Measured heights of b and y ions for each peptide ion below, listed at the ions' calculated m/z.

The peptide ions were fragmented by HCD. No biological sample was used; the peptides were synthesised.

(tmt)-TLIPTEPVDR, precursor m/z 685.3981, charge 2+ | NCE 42
175.119=100 "y1"
290.146=6 "y2"
331.218=71 "b1"
389.214=2 "y3"
444.302=97 "b2"
486.267=64 "y4"
557.386=59 "b3"
615.310=2 "y5"
716.357=3 "y6"
755.486=5 "b5"
813.410=29 "y7"
884.529=8 "b6"
926.494=6 "y8"
1039.578=5 "y9"

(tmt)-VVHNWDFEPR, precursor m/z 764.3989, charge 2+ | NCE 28
175.119=5 "y1"
272.172=100 "y2"
329.239=30 "b1"
401.214=3 "y3"
428.307=27 "b2"
490.761=8 "b6^2"
548.283=60 "y4"
565.366=12 "b3"
600.283=4 "y9^2"
628.817=5 "b8^2"
663.310=3 "y5"
679.409=7 "b4"
849.389=7 "y6"
865.488=3 "b5"
963.432=9 "y7"
980.515=45 "b6"
1100.491=14 "y8"
1127.583=4 "b7"
1199.559=17 "y9"
1256.626=35 "b8"

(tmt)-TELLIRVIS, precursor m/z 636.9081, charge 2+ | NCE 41
219.134=4 "y2"
331.218=9 "b1"
460.260=29 "b2"
474.303=6 "y4"
478.311=58 "b6^2"
527.845=12 "b7^2"
573.345=63 "b3"
584.387=10 "b8^2"
587.388=6 "y5"
686.429=100 "b4"
700.472=7 "y6"
799.513=29 "b5"
813.556=17 "y7"
942.598=13 "y8"
1054.682=3 "b7"

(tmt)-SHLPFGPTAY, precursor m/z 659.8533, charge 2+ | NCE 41
182.081=7 "y1"
253.118=3 "y2"
317.202=17 "b1"
406.237=4 "b5^2"
434.748=9 "b6^2"
451.219=3 "y4"
454.261=100 "b2"
567.345=92 "b3"
664.398=3 "b4"
811.466=6 "b5"
868.488=7 "b6"

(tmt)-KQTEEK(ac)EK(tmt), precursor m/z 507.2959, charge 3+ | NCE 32
243.666=3 "b2^2"
294.189=7 "b3^2"
338.216=20 "y3^2"
376.276=63 "y1"
402.737=4 "y4^2"
486.324=58 "b2"
505.318=100 "y2"
508.285=8 "b6^2"
587.371=15 "b3"
675.424=40 "y3"
716.414=23 "b4"
804.466=33 "y4"
845.457=14 "b5"
933.509=4 "y5"
1034.557=5 "y6"

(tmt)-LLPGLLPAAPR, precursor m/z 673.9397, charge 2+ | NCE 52
175.119=23 "y1"
256.153=7 "y5^2"
272.172=24 "y2"
343.209=8 "y3"
343.254=100 "b1"
414.246=2 "y4"
456.338=37 "b2"
511.299=15 "y5"
553.391=2 "b3"
610.413=19 "b4"
624.383=2 "y6"
723.497=11 "b5"
794.488=2 "y8"
836.581=3 "b6"
891.541=6 "y9"
1004.625=1 "y10"

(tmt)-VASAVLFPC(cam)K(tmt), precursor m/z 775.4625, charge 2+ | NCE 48
329.239=64 "b1"
376.276=34 "y1"
400.276=43 "b2"
487.308=74 "b3"
536.306=16 "y2"
558.345=100 "b4"
633.359=56 "y3"
657.413=61 "b5"
770.497=15 "b6"
780.428=12 "y4"
893.512=2 "y5"
917.566=2 "b7"

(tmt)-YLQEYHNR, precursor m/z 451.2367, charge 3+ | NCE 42
175.119=50 "y1"
213.614=26 "y3^2"
289.162=34 "y2"
295.146=4 "y4^2"
393.234=100 "b1"
426.221=44 "y3"
506.318=51 "b2"
589.284=22 "y4"
634.376=25 "b3"
718.327=7 "y5"
763.419=12 "b4"
846.385=4 "y6"

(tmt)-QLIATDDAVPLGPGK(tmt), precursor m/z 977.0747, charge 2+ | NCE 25
358.229=11 "b1"
376.276=4 "y1"
471.313=14 "b2"
530.350=15 "y3"
584.397=23 "b3"
587.371=20 "y4"
655.434=13 "b4"
700.456=2 "y5"
756.482=6 "b5"
797.508=100 "y6"
871.509=14 "b6"
896.577=7 "y7"
967.614=18 "y8"
986.536=19 "b7"
1057.573=15 "b8"
1082.641=11 "y9"
1156.641=65 "b9"
1197.668=4 "y10"
1253.694=1 "b10"
1298.715=7 "y11"
1366.778=7 "b11"
1369.752=13 "y12"
1423.799=5 "b12"
1482.837=5 "y13"
1595.921=3 "y14"

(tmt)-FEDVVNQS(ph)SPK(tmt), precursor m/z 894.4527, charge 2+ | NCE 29
376.276=37 "y1"
377.239=27 "b1"
473.328=91 "y2"
506.281=23 "b2"
560.361=54 "y3"
621.308=100 "b3"
720.377=45 "b4"
819.445=50 "b5"
933.488=26 "b6"
1061.547=19 "b7"
1167.597=6 "y8"

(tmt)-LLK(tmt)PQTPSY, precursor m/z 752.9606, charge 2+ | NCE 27
269.113=2 "y2"
343.254=15 "b1"
366.166=24 "y3"
456.338=11 "b2"
467.214=10 "y4"
519.857=19 "b5^2"
570.381=100 "b6^2"
618.908=2 "b7^2"
662.424=31 "b8^2"
692.325=28 "y6"
813.596=46 "b3"
1038.708=9 "b5"
1049.583=12 "y7"
1139.755=22 "b6"
1162.667=15 "y8"

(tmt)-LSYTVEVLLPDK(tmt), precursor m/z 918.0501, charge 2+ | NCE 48
343.254=85 "b1"
376.276=100 "y1"
430.286=80 "b2"
491.303=9 "y2"
588.355=46 "y3"
593.350=39 "b3"
694.397=55 "b4"
701.440=6 "y4"
793.466=26 "b5"
922.508=47 "b6"
1021.577=7 "b7"

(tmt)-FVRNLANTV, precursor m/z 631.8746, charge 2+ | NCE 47
118.086=14 "y1"
219.134=25 "y2"
373.729=39 "b4^2"
377.239=100 "b1"
430.271=15 "b5^2"
465.790=10 "b6^2"
476.307=68 "b2"
522.811=15 "b7^2"
632.408=8 "b3"
746.451=12 "b4"
787.442=8 "y7"
886.510=5 "y8"
930.572=3 "b6"
1044.615=7 "b7"